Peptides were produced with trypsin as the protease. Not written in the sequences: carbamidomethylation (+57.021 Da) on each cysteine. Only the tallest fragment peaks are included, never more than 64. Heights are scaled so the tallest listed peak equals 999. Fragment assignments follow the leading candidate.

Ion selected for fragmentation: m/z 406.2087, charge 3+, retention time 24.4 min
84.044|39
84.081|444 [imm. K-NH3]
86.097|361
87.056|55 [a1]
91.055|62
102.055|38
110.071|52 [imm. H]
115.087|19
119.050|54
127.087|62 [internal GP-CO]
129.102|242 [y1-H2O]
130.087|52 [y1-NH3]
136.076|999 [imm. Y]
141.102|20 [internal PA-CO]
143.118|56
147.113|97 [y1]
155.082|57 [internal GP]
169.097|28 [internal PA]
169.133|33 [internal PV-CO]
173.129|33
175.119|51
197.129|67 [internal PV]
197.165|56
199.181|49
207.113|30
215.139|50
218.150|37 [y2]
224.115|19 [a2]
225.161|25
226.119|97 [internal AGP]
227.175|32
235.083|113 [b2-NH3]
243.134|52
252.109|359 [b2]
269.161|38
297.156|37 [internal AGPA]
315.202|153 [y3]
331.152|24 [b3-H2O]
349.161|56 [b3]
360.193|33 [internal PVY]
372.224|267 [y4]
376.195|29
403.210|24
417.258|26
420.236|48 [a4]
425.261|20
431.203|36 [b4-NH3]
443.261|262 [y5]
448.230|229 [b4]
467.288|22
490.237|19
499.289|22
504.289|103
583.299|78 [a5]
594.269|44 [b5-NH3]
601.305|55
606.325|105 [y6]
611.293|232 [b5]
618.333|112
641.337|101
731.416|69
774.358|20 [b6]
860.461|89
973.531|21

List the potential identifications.
NHPVYYAGPAK
ID confidence: almost certain
Also possible: -
Probably co-isolated: KILELNSNRK [z=3] - y3 417.258, y4 504.289, y5 618.333, y6 731.416, y7 860.461